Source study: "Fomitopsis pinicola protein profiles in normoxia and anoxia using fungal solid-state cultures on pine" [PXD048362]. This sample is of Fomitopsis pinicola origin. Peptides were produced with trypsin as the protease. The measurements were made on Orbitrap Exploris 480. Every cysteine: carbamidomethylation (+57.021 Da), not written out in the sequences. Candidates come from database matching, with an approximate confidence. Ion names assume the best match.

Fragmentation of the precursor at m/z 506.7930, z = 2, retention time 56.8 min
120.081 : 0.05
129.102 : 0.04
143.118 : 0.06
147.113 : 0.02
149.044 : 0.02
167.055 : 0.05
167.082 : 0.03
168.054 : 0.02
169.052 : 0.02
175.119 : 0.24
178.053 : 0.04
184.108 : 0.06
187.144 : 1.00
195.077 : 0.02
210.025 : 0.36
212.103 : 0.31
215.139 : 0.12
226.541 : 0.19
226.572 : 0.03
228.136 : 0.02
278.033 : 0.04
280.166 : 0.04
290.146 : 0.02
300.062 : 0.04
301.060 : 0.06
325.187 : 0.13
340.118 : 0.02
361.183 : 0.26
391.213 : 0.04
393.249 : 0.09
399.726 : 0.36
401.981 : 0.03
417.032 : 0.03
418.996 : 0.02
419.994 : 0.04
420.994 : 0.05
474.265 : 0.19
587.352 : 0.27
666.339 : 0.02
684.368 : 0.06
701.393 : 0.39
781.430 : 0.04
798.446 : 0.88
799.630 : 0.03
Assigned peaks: 175.119 = y_1, 290.146 = y_2, 361.183 = y_3, 474.265 = y_4, 587.352 = y_5, 701.393 = y_6, 798.446 = y_7, 399.726 = y_7²⁺, 215.139 = b_2, 684.368 = y_6-NH3, 391.213 = y_7-NH3²⁺, 187.144 = a_2, 184.108 = int. PN-CO, 212.103 = int. PN, 228.136 = int. NL, 325.187 = int. IPN
Putative peptide: TIPNLLADR - high, 99%
Chemical formula: C44H77N13O14
Monoisotopic mass: 1011.5713 Da
Precursor error: +0.2 ppm
Share of listed intensity explained: 75%
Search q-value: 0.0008
Measured neutral mass: 1011.571 Da
Residues the ladder does not order: T1-I2